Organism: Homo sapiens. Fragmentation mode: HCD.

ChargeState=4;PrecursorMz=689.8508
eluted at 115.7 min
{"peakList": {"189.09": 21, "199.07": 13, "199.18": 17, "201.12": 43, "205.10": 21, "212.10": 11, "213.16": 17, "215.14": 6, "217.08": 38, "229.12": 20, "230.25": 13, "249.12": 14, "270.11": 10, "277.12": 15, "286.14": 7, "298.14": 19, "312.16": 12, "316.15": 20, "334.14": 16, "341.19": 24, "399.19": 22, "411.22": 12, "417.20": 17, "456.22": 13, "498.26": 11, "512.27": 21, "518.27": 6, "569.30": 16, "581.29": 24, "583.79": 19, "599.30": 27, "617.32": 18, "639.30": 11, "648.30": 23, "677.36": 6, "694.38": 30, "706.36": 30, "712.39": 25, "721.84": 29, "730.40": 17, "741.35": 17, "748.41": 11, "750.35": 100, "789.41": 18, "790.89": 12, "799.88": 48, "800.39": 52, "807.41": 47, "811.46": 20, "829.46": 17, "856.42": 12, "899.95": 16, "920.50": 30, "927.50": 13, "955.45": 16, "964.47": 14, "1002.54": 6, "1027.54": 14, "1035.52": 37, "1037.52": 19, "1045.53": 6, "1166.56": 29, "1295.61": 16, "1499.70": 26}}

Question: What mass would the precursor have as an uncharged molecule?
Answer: 2755.374 Da, found by subtracting 1.00728 from the m/z and multiplying the difference by 4.

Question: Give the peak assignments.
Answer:
189.09 → a2
199.07 → b2-18
201.12 → int VT
205.10 → int GF
213.16 → int LV
215.14 → int TI
217.08 → b2
229.12 → int VE
249.12 → int FE-28
277.12 → int FE
286.14 → int LDG
298.14 → b3-18
316.15 → b3
334.14 → int GFE
341.19 → y3
399.19 → b4-18
417.20 → b4
456.22 → y4
512.27 → b5-18
518.27 → y9^2
569.30 → y5
583.79 → y10^2
599.30 → b6-18
617.32 → b6
639.30 → y11-18^2
648.30 → y11^2
706.36 → y6
712.39 → b7-18
721.84 → y12^2
730.40 → b7
741.35 → y13-18^2
750.35 → y13^2
789.41 → y7-18
790.89 → y14-18^2
799.88 → y14^2
800.39 → y14^2 isotope
807.41 → y7
811.46 → b8-18
829.46 → b8
856.42 → y15^2
899.95 → y16^2
920.50 → y8
955.45 → y17-18^2
964.47 → y17^2
1027.54 → b10-18
1035.52 → y9
1045.53 → b10
1166.56 → y10
1295.61 → y11
1499.70 → y13

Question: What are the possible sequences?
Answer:
- TN(+0.98)VTISLVESLVGFEMDITHLDGHK (high)